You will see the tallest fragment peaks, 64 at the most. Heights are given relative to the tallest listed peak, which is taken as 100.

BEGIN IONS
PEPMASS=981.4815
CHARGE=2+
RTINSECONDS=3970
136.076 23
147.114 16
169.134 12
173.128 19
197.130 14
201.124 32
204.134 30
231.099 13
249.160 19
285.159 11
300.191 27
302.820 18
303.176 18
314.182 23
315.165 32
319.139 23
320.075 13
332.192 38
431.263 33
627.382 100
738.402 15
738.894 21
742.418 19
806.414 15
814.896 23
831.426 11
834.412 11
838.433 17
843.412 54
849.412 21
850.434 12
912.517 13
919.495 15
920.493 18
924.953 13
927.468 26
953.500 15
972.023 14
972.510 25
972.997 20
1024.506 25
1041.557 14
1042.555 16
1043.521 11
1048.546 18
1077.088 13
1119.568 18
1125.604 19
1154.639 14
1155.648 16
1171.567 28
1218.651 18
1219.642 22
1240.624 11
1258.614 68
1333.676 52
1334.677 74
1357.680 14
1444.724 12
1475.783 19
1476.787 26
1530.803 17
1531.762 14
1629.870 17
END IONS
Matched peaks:
- y1 +K, 147.114
- y7, 838.433
- y9 +AD, 1024.506
- y10 +F, 1171.567
- y11 +S, 1258.614
- y12 +V, 1357.680
- y13 +S, 1444.724
- y14 +S, 1531.762
- y15++ +P, 814.896
- y16++ +G, 843.412
- y17++ +Y, 924.953
- y16-H2O++, 834.412
- a2, 249.160
- imm Y, 136.076
What it could be:
* LYGPSSVSFADDFVRSSK (confidence 99%)
Elemental formula: C88H132N22O29
Calculated mass: 1960.9531 Da
Error: -2.3 ppm
Matched intensity: 23%
Backbone bonds with an ion: 11 of 17
Protein match: Serpin H1 (Serpinh1, P19324)
Location: 133-150
Organism: Mus musculus
Order taken from the database: A10-D11, D12-S17

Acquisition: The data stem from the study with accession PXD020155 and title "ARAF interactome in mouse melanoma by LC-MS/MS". In terms of species, the sample is from Mus musculus. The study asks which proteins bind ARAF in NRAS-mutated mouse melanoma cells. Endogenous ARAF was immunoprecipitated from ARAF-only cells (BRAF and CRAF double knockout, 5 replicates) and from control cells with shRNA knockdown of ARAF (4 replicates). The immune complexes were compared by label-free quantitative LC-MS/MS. Sample conditions: strain: NRAS-mutated mouse melanoma cells; material: cultured melanoma cells; medium: HAM F-12 with 10% fetal bovine serum; extract: anti-ARAF immunoprecipitation, on-bead tryptic digest. Proteins were subjected to digestion with trypsin. The mass spectrometer used was Q Exactive HF-X, with HCD as the fragmentation method.